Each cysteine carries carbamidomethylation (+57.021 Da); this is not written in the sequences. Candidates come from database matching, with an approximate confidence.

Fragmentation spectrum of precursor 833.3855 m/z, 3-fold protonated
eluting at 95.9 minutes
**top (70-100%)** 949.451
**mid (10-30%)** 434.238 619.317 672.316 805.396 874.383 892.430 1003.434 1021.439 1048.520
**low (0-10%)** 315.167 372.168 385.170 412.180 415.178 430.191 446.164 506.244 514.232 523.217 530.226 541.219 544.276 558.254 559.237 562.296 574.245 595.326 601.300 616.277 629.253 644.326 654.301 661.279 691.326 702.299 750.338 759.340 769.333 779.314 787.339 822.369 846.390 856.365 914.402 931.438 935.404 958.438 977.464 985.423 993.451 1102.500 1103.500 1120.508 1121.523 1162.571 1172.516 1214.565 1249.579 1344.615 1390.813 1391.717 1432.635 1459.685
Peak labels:
ion	m/z
y8	949.451
y6	805.396
y7	892.430
y5	619.317
y9	1048.520
b7	672.316
y3	434.238
b10	1021.439
b10-H2O	1003.434
b9	874.383
prec++	1249.579
b6-H2O	541.219
y8-H2O	931.438
b9-H2O	856.365
b5-H2O	412.180
b7-H2O	654.301
b11	1120.508
b6	559.237
b8	787.339
y13-H2O	1459.685
b5	430.191
y10	1162.571
b8-H2O	769.333
a10	993.451
y4	562.296
b11-H2O 13C	1103.500
b4	315.167
a7	644.326
y5-H2O	601.300
internal GLDE	415.178
b14-H2O	1432.635
internal WGQ	372.168
b11-H2O	1102.500
Possible sequences:
  GSGLDELDSFVESNVGSWGQWTK (99%)
Mods: none; Molecular formula: C110H160N28O39; Error: -2.0 ppm; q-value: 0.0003; Order not shown by the fragments: G1-L4, E12-S13, W21-K23

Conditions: Enzyme: trypsin. MS/MS acquired on timsTOF Pro.